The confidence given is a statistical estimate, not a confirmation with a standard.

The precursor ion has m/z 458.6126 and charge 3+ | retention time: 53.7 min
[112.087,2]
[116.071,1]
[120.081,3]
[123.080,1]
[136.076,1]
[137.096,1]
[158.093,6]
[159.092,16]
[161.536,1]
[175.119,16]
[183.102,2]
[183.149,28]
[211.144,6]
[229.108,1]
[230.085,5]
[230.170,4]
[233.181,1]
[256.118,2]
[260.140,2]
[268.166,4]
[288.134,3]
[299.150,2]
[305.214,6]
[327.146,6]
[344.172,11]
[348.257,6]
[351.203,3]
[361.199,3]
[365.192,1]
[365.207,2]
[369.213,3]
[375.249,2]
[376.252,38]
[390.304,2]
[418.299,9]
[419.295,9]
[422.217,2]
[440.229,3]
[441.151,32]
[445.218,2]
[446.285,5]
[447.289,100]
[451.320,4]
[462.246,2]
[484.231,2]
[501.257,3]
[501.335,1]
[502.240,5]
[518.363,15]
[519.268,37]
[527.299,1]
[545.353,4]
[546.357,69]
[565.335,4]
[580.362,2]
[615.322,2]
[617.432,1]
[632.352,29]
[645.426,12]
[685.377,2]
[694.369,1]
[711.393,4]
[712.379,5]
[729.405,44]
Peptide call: (+304.21)-AAVVPLGTWR - 99%
Chemical formula: C58[13C]7H105N15[15N]2O15 | Monoisotopic mass: 1372.8152 Da | Error: +0.6 ppm | Matched intensity: 81% | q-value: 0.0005 | Source protein: 3-beta-hydroxysteroid-Delta(8),Delta(7)-isomerase (EBP, Q15125) | Location: 53-62 | Protein's organism: Homo sapiens | Order not shown by the fragments: none
Assigned peaks: [(175.12, "y1"), (361.20, "y2"), (462.25, "y3"), (519.27, "y4"), (260.14, "y4(2+)"), (632.35, "y5"), (729.41, "y6"), (365.21, "y6(2+)"), (376.25, "b1"), (447.29, "b2"), (546.36, "b3"), (645.43, "b4"), (158.09, "y1-NH3"), (344.17, "y2-NH3"), (445.22, "y3-NH3"), (501.26, "y4-H2O"), (502.24, "y4-NH3"), (615.32, "y5-NH3"), (711.39, "y6-H2O"), (712.38, "y6-NH3"), (348.26, "a1"), (419.30, "a2"), (518.36, "a3"), (617.43, "a4"), (183.15, "int PL-CO"), (211.14, "int PL"), (268.17, "int PLG"), (288.13, "int TW"), (369.21, "int PLGT"), (112.09, "R-NH3 immonium"), (159.09, "W immonium"), (305.21, "tag ion")]

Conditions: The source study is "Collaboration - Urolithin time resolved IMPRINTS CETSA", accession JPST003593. The biological source of the sample is Homo sapiens. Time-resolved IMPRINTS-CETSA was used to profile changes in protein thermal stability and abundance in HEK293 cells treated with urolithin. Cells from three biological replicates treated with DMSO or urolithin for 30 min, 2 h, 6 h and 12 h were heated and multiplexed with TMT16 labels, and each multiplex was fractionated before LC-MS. The sample: strain: HEK293; material: cells; fraction: 18. Proteins were cut into peptides with trypsin. How were the spectra acquired? On Q Exactive, using HCD.